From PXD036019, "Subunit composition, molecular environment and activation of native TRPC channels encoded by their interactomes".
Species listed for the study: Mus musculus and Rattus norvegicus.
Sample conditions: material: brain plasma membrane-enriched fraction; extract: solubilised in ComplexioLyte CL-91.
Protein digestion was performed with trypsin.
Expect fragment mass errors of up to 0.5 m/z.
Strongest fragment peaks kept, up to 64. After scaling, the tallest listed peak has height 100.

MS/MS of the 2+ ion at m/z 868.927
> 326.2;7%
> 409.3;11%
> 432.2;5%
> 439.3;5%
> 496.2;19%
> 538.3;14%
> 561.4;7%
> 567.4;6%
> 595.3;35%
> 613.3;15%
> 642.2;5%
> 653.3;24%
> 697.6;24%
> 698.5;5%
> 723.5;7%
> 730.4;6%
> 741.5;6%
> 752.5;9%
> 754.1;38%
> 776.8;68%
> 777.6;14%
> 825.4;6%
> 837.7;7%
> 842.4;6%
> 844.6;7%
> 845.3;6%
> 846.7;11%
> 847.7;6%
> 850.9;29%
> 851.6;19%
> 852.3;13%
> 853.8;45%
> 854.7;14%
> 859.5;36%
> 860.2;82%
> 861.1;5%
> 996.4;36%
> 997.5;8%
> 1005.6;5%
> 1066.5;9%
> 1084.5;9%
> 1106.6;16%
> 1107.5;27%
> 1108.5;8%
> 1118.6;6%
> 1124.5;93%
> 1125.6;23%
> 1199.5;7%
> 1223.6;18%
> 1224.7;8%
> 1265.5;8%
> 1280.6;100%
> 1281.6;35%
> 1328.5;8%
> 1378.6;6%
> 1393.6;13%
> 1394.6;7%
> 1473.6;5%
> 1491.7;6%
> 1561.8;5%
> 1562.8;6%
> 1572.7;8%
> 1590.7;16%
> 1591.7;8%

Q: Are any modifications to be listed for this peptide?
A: None to report.

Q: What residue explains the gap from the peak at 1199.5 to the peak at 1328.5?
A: Taking the difference yields 129.0, in agreement with glutamate (E), residue mass 129.0.

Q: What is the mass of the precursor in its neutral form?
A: M = (m/z − 1.00728) × 2 = 1735.839 Da.

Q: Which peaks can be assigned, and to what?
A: 409.3 y3 +YVK; 538.3 y4 +E; 653.3 y5 +D; 752.5 y6 +V; 996.4 y8 +ED; 1124.5 y9 +Q; 1223.6 y10 +V; 1280.6 y11 +G; 1393.6 y12 +L; 697.6 y12^2; 754.1 y13^2 +L; 613.3 b6; 741.5 b7 +Q; 1084.5 b10 +EDV; 1199.5 b11 +D; 1328.5 b12 +E; 1491.7 b13 +Y; 1590.7 b14 +V; 1107.5 y9-NH3; 326.2 b3-H2O; 439.3 b4-H2O; 496.2 b5-H2O; 595.3 b6-H2O; 723.5 b7-H2O; 852.3 b8-H2O; 1066.5 b10-H2O; 1473.6 b13-H2O; 1572.7 b14-H2O; 842.4 a8; 1562.8 a14; 860.2 parent-H2O^2; 997.5 y8 isotope; 1108.5 y9-NH3 isotope; 1125.6 y9 isotope; 1224.7 y10 isotope; 1281.6 y11 isotope; 1394.6 y12 isotope; 1591.7 b14 isotope

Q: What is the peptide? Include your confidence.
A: ETLLGVQEDVDEYVK
Match confidence: 0.90

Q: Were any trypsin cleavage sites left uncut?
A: Zero missed sites.

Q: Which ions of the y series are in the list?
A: y3, y4, y5, y6, y8, y9, y10, y11, y12 and y13.